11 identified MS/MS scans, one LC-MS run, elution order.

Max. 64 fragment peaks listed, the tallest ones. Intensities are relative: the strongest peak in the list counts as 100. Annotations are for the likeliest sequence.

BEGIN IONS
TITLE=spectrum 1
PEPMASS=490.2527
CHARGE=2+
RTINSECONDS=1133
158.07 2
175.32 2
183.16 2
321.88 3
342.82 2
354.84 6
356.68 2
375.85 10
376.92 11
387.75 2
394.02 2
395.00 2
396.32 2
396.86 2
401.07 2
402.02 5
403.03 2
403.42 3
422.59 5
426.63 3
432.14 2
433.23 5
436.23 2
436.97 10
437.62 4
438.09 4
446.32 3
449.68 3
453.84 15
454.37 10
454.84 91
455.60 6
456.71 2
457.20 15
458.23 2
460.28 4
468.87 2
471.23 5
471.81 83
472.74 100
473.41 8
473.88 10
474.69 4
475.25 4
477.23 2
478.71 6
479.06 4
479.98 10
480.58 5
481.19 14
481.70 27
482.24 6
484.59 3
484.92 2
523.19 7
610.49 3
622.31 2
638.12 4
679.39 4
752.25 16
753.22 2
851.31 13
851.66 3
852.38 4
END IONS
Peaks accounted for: y3 395.00; y4 523.19; y5 638.12; y6 752.25; y7 851.31; b4 457.20; y1-NH3 158.07; p-H2O(2+) 481.19; b4 isotope 458.23; y6 isotope 753.22
ID: KVNDQYGR (confidence 90%)
Intensity explained: 13%
Bond coverage: 5 of 7
Source protein: AMP deaminase (AMPD, O80452)
Location: 65-72
Residues the ladder does not order: Y6-R8

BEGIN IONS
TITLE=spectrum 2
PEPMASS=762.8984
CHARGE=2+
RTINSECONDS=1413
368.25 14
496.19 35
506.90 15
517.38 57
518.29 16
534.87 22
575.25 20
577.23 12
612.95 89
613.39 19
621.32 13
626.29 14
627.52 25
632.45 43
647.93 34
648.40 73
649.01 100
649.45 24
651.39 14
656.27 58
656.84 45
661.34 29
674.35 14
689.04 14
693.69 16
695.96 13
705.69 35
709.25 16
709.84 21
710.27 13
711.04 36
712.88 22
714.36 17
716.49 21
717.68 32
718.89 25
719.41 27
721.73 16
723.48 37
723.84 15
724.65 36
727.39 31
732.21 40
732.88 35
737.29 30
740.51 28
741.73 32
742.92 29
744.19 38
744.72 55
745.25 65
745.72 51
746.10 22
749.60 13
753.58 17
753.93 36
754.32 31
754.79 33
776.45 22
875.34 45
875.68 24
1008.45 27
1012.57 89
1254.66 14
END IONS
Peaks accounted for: y4 517.38; y5 632.45; y6 719.41; y7 776.45; y8 875.34; y9 1012.57; y9(2+) 506.90; y12 1254.66; b8 749.60; b11 1008.45; b5-NH3 368.25; p-H2O(2+) 753.93; y4 isotope 518.29
ID: NVGGGKHVGSDLTQR (confidence 99%)
Intensity explained: 21%
Bond coverage: 7 of 14
Residues the ladder does not order: N1-G3, G4-K6, L12-R15

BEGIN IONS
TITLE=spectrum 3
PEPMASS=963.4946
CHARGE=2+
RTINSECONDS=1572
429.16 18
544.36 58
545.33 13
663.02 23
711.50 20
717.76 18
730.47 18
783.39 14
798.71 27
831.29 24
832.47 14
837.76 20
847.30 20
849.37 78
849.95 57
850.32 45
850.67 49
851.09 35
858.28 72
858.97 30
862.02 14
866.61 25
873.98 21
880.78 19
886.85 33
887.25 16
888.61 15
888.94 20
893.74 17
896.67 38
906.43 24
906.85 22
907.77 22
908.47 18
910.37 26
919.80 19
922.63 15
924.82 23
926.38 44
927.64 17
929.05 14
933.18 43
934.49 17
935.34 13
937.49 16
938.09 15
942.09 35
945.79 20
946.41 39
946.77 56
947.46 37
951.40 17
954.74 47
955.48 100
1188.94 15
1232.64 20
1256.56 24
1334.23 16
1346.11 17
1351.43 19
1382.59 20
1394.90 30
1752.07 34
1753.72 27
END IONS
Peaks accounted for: y5 544.36; y7 730.47; y8 886.85; y17(2+) 858.28; y18(2+) 906.85; b14 1382.59; b18 1752.07; b10-NH3 908.47; a8 711.50; p-H2O(2+) 954.74; y5 isotope 545.33
ID: NPTGSGPQSVDRADAVAKR (confidence 90%)
Intensity explained: 20%
Bond coverage: 6 of 18
Residues the ladder does not order: T3-D11, A13-D14, A15-K18

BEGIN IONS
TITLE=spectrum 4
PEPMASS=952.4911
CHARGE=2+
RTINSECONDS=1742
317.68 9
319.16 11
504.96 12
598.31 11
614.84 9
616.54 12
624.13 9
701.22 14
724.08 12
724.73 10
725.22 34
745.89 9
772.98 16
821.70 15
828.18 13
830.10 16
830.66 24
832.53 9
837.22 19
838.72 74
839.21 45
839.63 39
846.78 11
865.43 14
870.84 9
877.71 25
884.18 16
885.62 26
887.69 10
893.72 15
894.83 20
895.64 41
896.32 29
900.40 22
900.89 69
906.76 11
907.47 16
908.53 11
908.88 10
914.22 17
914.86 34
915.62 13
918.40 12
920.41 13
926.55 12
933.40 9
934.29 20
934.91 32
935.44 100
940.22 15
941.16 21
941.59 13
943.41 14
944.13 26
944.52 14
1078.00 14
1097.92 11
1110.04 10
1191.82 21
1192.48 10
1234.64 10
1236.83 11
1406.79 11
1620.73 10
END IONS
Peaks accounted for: y3 319.16; y11 1191.82; y9-NH3 933.40; p-H2O(2+) 943.41
ID: KIEENVLQGSETEKSGR (confidence 90%)
Intensity explained: 4%
Bond coverage: 2 of 16
Residues the ladder does not order: K1-V6, L7-K14, S15-R17

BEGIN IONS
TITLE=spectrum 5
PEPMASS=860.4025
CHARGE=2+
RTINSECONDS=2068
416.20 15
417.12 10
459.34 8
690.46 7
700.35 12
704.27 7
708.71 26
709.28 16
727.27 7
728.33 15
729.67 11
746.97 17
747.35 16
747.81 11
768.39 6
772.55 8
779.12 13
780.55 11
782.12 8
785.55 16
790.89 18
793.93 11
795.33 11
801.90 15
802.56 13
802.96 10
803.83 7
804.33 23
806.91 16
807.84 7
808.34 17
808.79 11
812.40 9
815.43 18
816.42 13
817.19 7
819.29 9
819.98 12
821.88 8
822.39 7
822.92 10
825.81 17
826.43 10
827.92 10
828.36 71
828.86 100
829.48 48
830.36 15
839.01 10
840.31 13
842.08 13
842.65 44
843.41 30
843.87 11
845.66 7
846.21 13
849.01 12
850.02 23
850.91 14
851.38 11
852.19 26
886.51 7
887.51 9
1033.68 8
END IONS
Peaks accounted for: y4 459.34; y7 728.33; y8 815.43; y9 886.51; b7-NH3 704.27; p-H2O(2+) 851.38
ID: (+42.01)-M(+15.99)DTGGNSLASGPDGVKR (confidence 90%)
Intensity explained: 6%
Bond coverage: 4 of 16
Residues the ladder does not order: M1-L8, G11-D13, G14-R17

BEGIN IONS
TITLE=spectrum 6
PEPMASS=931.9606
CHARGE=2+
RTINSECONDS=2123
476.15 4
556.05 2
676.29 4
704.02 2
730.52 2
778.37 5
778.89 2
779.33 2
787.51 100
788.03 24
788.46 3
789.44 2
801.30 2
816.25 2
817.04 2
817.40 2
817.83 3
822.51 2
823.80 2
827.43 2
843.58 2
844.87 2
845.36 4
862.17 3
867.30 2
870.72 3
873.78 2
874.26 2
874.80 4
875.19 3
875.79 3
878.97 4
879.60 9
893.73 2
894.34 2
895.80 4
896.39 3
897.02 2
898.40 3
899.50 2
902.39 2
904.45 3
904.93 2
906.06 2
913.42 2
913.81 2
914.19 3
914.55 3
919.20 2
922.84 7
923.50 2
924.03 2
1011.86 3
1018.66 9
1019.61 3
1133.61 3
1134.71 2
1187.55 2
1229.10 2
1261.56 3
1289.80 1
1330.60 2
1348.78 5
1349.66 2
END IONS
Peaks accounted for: y4 476.15; y6 676.29; y9 1018.66; y10 1133.61; y11 1261.56; y12 1348.78; y14(2+) 787.51; b8 845.36; b11 1187.55; y16-H2O(2+) 879.60; b8-H2O 827.43; y9 isotope 1019.61; y10 isotope 1134.71; y12 isotope 1349.66
ID: SSDPKSQDTQLLSATER (confidence 99%)
Intensity explained: 52%
Bond coverage: 7 of 16
Residues the ladder does not order: S1-D3, P4-K5, T9-L11, L12-S13, A14-R17

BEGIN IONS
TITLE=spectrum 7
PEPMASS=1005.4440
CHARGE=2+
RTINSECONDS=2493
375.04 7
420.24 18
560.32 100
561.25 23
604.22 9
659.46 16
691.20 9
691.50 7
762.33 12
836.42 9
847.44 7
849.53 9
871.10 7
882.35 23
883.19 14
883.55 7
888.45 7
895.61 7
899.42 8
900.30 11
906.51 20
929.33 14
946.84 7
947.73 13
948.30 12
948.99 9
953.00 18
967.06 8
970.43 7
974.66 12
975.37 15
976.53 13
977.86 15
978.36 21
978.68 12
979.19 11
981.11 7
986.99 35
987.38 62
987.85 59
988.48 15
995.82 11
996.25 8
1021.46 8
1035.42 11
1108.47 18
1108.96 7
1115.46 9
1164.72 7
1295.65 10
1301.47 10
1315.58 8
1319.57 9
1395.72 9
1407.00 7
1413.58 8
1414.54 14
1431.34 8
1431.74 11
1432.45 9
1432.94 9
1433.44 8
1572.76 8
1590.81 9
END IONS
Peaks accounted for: y4 420.24; y6 604.22; y7 691.20; y8 762.33; y9 849.53; y10 906.51; y11 1035.42; y12 1164.72; b8 975.37; b12 1319.57; b15 1590.81; b12-H2O 1301.47; b15-H2O 1572.76; a5 560.32
ID: SEIEEEEEEGSASAITGSR (confidence 90%)
Intensity explained: 27%
Bond coverage: 8 of 18
Residues the ladder does not order: S1-E7, A14-I15, T16-R19

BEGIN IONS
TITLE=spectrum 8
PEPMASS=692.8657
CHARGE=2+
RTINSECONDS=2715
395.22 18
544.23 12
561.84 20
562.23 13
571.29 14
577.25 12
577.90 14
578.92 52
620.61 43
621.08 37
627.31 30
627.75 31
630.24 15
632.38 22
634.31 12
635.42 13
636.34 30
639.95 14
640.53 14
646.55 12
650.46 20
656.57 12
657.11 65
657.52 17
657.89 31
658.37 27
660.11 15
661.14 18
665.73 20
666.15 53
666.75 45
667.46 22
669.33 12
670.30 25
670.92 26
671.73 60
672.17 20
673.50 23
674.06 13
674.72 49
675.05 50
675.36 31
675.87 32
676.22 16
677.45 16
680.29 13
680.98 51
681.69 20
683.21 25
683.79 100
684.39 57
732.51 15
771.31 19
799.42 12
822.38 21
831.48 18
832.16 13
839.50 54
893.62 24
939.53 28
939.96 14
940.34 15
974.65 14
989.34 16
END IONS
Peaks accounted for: y7 822.38; y8 893.62; b6 677.45; p-H2O(2+) 683.79
ID: YVTQANSYVARI (confidence 90%)
Intensity explained: 10%
Bond coverage: 3 of 11
Source protein: AP-4 complex subunit mu (AP4M, Q9SB50)
Location: 440-451
Residues the ladder does not order: Y1-Q4, S7-I12

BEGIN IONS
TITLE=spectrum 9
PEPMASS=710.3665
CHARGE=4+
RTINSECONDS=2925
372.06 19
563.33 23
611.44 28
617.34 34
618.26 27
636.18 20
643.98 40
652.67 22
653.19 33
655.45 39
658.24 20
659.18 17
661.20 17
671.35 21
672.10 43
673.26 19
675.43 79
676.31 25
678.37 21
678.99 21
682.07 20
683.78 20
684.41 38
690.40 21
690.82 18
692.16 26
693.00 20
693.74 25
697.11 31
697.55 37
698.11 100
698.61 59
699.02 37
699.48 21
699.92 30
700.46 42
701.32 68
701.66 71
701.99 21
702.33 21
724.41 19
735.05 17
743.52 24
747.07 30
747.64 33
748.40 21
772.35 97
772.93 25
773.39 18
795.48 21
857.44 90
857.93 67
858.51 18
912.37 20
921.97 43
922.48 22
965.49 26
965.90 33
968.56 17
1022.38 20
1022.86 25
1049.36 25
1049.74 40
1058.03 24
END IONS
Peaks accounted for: y5 655.45; y7 857.44; y13(2+) 772.35; y16(2+) 921.97; y17(2+) 965.90; y18(2+) 1022.86; y19(2+) 1058.03; b6 611.44; b7 724.41; b8 795.48; b11(2+) 563.33; y11(2+) or y17(3+) 643.98
ID: VGKNVIIANSEGIQEADRSSDGFYIR (confidence 90%)
Intensity explained: 23%
Bond coverage: 9 of 25
Residues the ladder does not order: V1-I6, G12-I13, Q14-S19, S20-D21, G22-R26

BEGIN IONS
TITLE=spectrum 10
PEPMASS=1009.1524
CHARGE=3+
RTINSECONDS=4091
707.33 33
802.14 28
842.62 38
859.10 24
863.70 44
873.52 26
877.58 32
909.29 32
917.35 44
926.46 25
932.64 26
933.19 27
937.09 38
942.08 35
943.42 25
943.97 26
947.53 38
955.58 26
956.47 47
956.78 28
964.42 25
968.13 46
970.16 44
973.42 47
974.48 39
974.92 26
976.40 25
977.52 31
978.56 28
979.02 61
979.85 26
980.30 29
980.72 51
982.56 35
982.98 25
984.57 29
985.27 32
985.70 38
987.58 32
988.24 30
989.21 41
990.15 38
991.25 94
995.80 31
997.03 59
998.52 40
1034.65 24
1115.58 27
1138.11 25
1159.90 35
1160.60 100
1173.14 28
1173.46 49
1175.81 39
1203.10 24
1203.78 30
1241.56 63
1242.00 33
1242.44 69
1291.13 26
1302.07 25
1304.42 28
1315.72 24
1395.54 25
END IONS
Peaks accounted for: y9 1115.58; y16(2+) 917.35; y17(2+) 998.52; y20(2+) 1241.56; y21(2+) 1291.13; y24(3+) 942.08; b7 707.33; b21(2+) 1173.46
ID: TTGGQVYC(+57.02)YYPFSALSDPPKLYNDLR (confidence 90%)
Intensity explained: 14%
Bond coverage: 8 of 25
Residues the ladder does not order: G3-Q5, C8-Y9, P11-D17, P18-L21, Y22-R26

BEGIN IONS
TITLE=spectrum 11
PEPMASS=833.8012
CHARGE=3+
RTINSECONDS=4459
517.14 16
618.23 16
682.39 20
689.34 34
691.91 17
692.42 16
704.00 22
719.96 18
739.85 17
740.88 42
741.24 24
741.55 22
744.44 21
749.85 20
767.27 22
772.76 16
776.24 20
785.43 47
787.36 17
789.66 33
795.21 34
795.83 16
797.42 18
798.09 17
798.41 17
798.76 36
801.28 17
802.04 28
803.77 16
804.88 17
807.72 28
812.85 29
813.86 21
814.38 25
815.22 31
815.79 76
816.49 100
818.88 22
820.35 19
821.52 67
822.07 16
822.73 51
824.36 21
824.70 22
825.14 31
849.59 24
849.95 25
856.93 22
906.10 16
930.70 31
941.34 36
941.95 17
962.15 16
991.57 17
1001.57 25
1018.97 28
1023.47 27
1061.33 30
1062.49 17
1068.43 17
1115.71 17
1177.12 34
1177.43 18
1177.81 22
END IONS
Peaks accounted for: y5 517.14; y6 618.23; y7 689.34; y10 930.70; y11 1001.57; b15(2+) 785.43; b17(2+) 849.59; b18(2+) 906.10; b19(2+) 941.34; b24(2+) 1177.12
ID: (-17.03)-QMALAYKVPVITTVAGALATAEGIK (confidence 90%)
Intensity explained: 17%
Bond coverage: 7 of 24
Residues the ladder does not order: Q1-V14, G16-A17, A21-I24

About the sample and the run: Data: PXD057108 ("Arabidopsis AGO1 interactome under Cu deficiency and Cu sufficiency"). The sample was sourced from Arabidopsis thaliana. Seedlings grown 12 days on Cu-sufficient or Cu-deficient plates; TST-AGO1 complexes purified on Strep-Tactin XT; short SDS-PAGE, in-gel trypsin digestion, C18 desalting; nanoLC C18 60 min gradient, Orbitrap Fusion positive DDA Top50 with CID ion-trap MS/MS. Conditions of this sample: strain: Col-0; material: seedlings; time: 12 days growth; extract: Strep-Tactin affinity purification of TST-AGO1 complexes. The sample was digested using trypsin. Note that the data were acquired on Orbitrap Fusion with CID fragmentation. MS2 resolution: low (0.5 m/z tolerance).